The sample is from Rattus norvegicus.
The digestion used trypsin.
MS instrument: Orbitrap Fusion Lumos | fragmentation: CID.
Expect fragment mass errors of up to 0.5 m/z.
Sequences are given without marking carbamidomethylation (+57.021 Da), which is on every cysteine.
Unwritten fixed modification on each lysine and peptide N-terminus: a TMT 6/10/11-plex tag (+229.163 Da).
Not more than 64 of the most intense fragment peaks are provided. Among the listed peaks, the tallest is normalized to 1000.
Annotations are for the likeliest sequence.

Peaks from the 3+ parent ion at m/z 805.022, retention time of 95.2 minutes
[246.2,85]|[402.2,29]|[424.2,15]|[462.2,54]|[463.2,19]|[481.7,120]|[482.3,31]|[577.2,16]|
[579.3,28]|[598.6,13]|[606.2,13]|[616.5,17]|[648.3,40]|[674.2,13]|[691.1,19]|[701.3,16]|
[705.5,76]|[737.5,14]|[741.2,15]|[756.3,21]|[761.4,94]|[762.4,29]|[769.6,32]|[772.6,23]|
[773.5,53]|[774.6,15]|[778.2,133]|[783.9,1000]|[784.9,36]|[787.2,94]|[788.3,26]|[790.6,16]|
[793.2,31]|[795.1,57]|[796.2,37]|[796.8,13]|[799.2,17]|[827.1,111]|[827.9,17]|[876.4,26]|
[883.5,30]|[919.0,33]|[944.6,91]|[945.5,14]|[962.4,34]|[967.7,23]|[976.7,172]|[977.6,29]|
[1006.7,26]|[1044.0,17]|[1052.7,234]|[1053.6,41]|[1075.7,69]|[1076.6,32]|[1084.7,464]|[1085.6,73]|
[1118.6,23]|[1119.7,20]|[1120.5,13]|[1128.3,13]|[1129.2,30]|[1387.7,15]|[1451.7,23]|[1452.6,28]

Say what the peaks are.
246.2  y2 +AR
462.2  y4 +TD
648.3  y6 +AD
761.4  y7 +L
876.4  y8 +D
1118.6  y10 +NQ
1451.7  y13 +M(ox)SV
783.9  y14++ +D
1006.7  y17++ +RCE
402.2  b2 +GD
962.4  b6
481.7  b6++
705.5  b10++
769.6  b11++ +Q
827.1  b12++ +D
883.5  b13++ +L
919.0  b14++ +A
976.7  b15++ +D
1084.7  b17++ +TD
463.2  y4 iso1
762.4  y7 iso1
1119.7  y10 iso1

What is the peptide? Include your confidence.
GDRCEDM(ox)SVNQDLADTDAR
Match probability: 0.99
Lower-ranked matches: nothing close

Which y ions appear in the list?
y2, y4, y6, y7, y8, y10, y13, y14 and y17.

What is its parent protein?
Annexin A1 (Anxa1, P07150), residues 186 to 204.

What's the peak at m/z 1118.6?
For m/z 1118.6, the assignment is y10: the last 10 residues (NQDLADTDAR), charge 1+.

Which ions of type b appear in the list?
b2, b6, b10, b11, b12, b13, b14, b15 and b17.